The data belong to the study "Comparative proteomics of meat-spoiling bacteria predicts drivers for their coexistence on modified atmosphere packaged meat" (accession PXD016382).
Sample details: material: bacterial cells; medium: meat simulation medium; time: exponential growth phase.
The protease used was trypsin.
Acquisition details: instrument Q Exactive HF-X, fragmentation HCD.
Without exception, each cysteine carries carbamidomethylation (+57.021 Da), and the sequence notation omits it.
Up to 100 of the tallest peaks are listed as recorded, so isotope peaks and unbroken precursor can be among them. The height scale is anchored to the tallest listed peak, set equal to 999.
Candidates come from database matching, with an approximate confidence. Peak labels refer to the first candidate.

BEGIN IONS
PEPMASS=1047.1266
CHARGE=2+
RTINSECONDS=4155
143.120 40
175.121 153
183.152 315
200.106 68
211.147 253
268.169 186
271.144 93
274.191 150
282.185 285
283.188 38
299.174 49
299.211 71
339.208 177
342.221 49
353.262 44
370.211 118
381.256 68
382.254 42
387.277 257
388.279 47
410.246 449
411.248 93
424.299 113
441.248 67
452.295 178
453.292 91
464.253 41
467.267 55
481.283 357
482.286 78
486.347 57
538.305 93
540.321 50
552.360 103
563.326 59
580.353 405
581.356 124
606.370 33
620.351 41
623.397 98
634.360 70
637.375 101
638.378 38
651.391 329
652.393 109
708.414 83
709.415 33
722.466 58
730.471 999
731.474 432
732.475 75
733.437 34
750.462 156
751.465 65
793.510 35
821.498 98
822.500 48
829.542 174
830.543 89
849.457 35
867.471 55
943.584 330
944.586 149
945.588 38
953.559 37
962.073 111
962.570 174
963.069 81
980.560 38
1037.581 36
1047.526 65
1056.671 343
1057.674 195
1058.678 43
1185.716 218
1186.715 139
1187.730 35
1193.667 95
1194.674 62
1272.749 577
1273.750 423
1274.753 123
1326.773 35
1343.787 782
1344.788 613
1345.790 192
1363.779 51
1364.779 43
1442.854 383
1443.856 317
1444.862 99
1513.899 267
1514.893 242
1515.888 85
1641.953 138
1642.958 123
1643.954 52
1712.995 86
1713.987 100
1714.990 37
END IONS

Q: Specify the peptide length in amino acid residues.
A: It has 20 residues.

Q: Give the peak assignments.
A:
175.121	y1
274.191	y2
387.277	y3
486.347	y4
730.471	y6
829.542	y7
943.584	y8
1056.671	y9
1185.716	y10
1272.749	y11
1343.787	y12
1442.854	y13
1513.899	y14
1641.953	y15
1712.995	y16
962.073	y18²⁺
268.169	b3
381.256	b4
452.295	b5
580.353	b6
651.391	b7
750.462	b8
821.498	b9
1037.581	b11
1363.779	b14
953.559	y18-NH3²⁺
563.326	b6-NH3
634.360	b7-NH3
733.437	b8-NH3
143.120	a2
353.262	a4
424.299	a5
552.360	a6
623.397	a7
722.466	a8
183.152	internal IP-CO
200.106	internal AQ
211.147	internal IP
271.144	internal AQA
282.185	internal PIA
299.174	internal QAV
370.211	internal AQAV
410.246	internal PIAQ
481.283	internal PIAQA
283.188	internal PIA+i
388.279	y3+i
411.248	internal PIAQ+i
482.286	internal PIAQA+i
581.356	b6+i
652.393	b7+i
731.474	y6+i
732.475	y6+2i
751.465	b8+i
822.500	b9+i
830.543	y7+i
944.586	y8+i
945.588	y8+2i
962.570	y18²⁺+i
963.069	y18²⁺+2i
1057.674	y9+i
1058.678	y9+2i
1186.715	y10+i
1273.750	y11+i
1274.753	y11+2i
1344.788	y12+i
1345.790	y12+2i
1364.779	b14+i
1443.856	y13+i
1444.862	y13+2i
1514.893	y14+i
1515.888	y14+2i
1642.958	y15+i
1643.954	y15+2i
1713.987	y16+i
1714.990	y16+2i

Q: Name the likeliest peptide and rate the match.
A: GIPIAQAVASELNVPFVIVR
Probability correct: 99%